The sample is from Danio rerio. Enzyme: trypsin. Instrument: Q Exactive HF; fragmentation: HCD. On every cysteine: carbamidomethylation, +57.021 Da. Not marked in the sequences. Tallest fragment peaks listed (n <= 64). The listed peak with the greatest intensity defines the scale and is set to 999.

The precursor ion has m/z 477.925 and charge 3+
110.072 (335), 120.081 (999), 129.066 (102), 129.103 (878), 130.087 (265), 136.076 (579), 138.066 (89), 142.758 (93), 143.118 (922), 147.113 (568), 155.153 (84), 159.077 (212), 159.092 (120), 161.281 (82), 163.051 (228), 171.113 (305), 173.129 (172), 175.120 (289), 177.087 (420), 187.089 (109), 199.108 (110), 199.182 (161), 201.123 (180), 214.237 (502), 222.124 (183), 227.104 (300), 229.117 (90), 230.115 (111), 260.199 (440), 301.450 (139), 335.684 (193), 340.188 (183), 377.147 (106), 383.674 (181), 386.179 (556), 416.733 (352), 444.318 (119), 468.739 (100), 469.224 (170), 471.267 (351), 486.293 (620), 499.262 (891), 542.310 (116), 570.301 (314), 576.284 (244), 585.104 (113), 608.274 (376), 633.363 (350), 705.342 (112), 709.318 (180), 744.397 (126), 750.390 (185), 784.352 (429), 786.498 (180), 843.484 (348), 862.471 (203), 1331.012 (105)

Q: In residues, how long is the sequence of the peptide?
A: 12 amino acid residues.

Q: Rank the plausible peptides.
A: RDNIATQFPEIK 0.99

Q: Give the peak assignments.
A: 120.081: imm(F), 129.103: y1-H2O, 130.087: y1-NH3, 147.113: y1, 260.199: y2, 340.188: int PEI, 386.179: b3, 471.267: a4, 486.293: y4, 499.262: b4, 542.310: a5, 570.301: b5, 633.363: y5, 744.397: y6-NH3, 862.471: y7

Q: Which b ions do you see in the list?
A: b3, b4 and b5.